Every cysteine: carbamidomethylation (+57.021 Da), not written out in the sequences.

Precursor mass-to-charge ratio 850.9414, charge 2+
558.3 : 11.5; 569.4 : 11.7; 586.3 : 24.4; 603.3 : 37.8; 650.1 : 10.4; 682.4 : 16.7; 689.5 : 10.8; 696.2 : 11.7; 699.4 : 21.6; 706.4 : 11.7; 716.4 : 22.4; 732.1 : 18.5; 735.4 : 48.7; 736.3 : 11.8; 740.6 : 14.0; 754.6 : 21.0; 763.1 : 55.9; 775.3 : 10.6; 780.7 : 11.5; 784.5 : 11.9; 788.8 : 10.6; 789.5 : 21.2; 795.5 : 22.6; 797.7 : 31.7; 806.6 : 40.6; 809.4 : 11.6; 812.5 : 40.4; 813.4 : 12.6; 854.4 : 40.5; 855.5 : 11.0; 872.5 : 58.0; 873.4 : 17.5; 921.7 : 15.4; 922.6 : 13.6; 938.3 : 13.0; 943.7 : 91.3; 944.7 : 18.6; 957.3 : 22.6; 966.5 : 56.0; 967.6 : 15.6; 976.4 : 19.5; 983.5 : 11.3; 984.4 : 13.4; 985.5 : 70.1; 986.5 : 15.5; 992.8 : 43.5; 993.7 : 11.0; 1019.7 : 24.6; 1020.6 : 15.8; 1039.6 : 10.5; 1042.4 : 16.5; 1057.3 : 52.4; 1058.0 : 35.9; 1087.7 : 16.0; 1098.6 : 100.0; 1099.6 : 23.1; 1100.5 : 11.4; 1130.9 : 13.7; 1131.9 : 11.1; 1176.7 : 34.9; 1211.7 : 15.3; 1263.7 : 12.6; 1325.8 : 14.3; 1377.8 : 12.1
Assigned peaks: 586.3 b5-NH3, 603.3 b5, 699.4 b6-NH3, 716.4 b6, 735.4 y7, 736.3 y7 isotope, 763.1 b13^2, 806.6 b14^2, 812.5 b7-NH3, 813.4 b7-NH3 isotope, 872.5 y8, 873.4 y8 isotope, 966.5 b8, 967.6 b8 isotope, 985.5 y9, 986.5 y9 isotope, 1098.6 y10, 1099.6 y10 isotope, 1176.7 b10, 1211.7 y11, 1263.7 b11, 1325.8 y12, 1377.8 b12
What it could be: {"NFNNLIIHPLSNFSA": "confident"}
Mods: none | Molecular formula: C78H117N21O22 | Monoisotopic mass: 1699.8682 Da | Share of listed intensity explained: 49% | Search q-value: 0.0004 | Protein match: Uncharacterized protein (mhp493, Q600G2) | Position in protein: 171-185 | Stretches of unproven order: N1-N3, P9-L10

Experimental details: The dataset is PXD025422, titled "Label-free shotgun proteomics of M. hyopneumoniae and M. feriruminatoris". Species in the dataset: Mesomycoplasma hyopneumoniae 232 and Mycoplasma feriruminatoris. Recorded for this sample: strain: 232; material: cells; medium: Hayflick medium without glucose with 0.5% sodium pyruvate; time: 48 h growth. The proteins were cleaved with trypsin. The instrument in this experiment was LTQ Orbitrap Velos; ions were fragmented by CID. MS2 resolution: low (0.5 m/z tolerance).